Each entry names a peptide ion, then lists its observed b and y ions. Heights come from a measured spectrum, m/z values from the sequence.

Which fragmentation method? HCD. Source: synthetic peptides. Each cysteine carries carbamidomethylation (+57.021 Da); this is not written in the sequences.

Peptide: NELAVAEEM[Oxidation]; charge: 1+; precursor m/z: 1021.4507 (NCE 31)
| 166.053 | 28 | [y1],
| 244.093 | 53 | [b2],
| 295.096 | 38 | [y2],
| 357.177 | 91 | [b3],
| 424.138 | 7 | [y3],
| 428.214 | 100 | [b4],
| 495.176 | 25 | [y4],
| 527.282 | 25 | [b5],
| 594.244 | 12 | [y5],
| 598.320 | 8 | [b6],
| 665.281 | 5 | [y6]

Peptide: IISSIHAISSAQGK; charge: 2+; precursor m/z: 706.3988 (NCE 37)
| 147.113 | 25 | [y1],
| 204.134 | 88 | [y2],
| 227.175 | 98 | [b2],
| 314.207 | 11 | [b3],
| 332.193 | 33 | [y3],
| 401.239 | 20 | [b4],
| 403.230 | 24 | [y4],
| 449.741 | 56 | [y9^2],
| 490.262 | 34 | [y5],
| 506.283 | 6 | [y10^2],
| 514.324 | 6 | [b5],
| 549.799 | 4 | [y11^2],
| 577.294 | 89 | [y6],
| 593.315 | 21 | [y12^2],
| 649.857 | 8 | [y13^2],
| 651.382 | 33 | [b6],
| 690.378 | 85 | [y7],
| 722.420 | 46 | [b7],
| 761.415 | 100 | [y8],
| 835.504 | 20 | [b8],
| 898.474 | 86 | [y9],
| 922.536 | 6 | [b9],
| 1011.558 | 10 | [y10],
| 1098.590 | 9 | [y11],
| 1185.622 | 38 | [y12],
| 1265.685 | 3 | [b13]

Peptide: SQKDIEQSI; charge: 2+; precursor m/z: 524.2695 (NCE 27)
| 132.102 | 38 | [y1],
| 216.098 | 42 | [b2],
| 219.134 | 100 | [y2],
| 344.193 | 4 | [b3],
| 347.193 | 10 | [y3],
| 351.177 | 8 | [b6^2],
| 415.206 | 21 | [b7^2],
| 458.722 | 19 | [b8^2],
| 459.220 | 27 | [b4],
| 476.235 | 4 | [y4],
| 572.304 | 27 | [b5],
| 701.346 | 50 | [b6],
| 829.405 | 44 | [b7],
| 832.441 | 36 | [y7],
| 916.437 | 24 | [b8]

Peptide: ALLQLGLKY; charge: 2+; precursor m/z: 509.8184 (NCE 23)
| 182.081 | 45 | [y1],
| 185.128 | 57 | [b2],
| 298.213 | 20 | [b3],
| 310.176 | 28 | [y2],
| 361.216 | 2 | [y6^2],
| 417.758 | 46 | [y7^2],
| 419.281 | 15 | [b8^2],
| 423.260 | 4 | [y3],
| 426.271 | 18 | [b4],
| 474.300 | 5 | [y8^2],
| 480.282 | 34 | [y4],
| 539.355 | 18 | [b5],
| 593.366 | 33 | [y5],
| 596.377 | 11 | [b6],
| 709.461 | 40 | [b7],
| 721.424 | 44 | [y6],
| 834.508 | 100 | [y7],
| 837.556 | 24 | [b8],
| 947.592 | 4 | [y8]

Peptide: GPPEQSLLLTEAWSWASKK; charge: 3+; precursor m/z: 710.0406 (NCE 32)
| 147.113 | 8 | [y1],
| 155.081 | 66 | [b2],
| 252.134 | 7 | [b3],
| 275.208 | 6 | [y2],
| 362.240 | 13 | [y3],
| 381.177 | 8 | [b4],
| 433.277 | 17 | [y4],
| 446.737 | 4 | [y7^2],
| 482.256 | 4 | [y8^2],
| 509.235 | 7 | [b5],
| 546.777 | 3 | [y9^2],
| 596.267 | 5 | [b6],
| 597.301 | 6 | [y10^2],
| 619.356 | 16 | [y5],
| 653.843 | 6 | [y11^2],
| 706.388 | 45 | [y6],
| 709.352 | 15 | [b7],
| 766.927 | 3 | [y13^2],
| 810.443 | 12 | [y14^2],
| 822.436 | 18 | [b8],
| 874.473 | 14 | [y15^2],
| 892.468 | 44 | [y7],
| 935.520 | 9 | [b9],
| 938.994 | 7 | [y16^2],
| 963.505 | 41 | [y8],
| 987.520 | 100 | [y17^2],
| 1036.567 | 3 | [b10],
| 1092.547 | 31 | [y9],
| 1193.595 | 65 | [y10],
| 1306.679 | 48 | [y11],
| 1419.763 | 30 | [y12],
| 1532.847 | 6 | [y13],
| 1619.879 | 6 | [y14]

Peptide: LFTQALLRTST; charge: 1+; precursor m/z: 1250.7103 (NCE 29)
| 261.160 | 8 | [b2],
| 362.207 | 8 | [b3],
| 464.246 | 23 | [y4],
| 490.266 | 6 | [b4],
| 561.303 | 73 | [b5],
| 577.330 | 16 | [y5],
| 674.387 | 82 | [b6],
| 690.414 | 10 | [y6],
| 761.452 | 12 | [y7],
| 787.471 | 39 | [b7],
| 889.510 | 12 | [y8],
| 943.572 | 100 | [b8],
| 990.558 | 17 | [y9],
| 1044.620 | 30 | [b9],
| 1131.652 | 60 | [b10]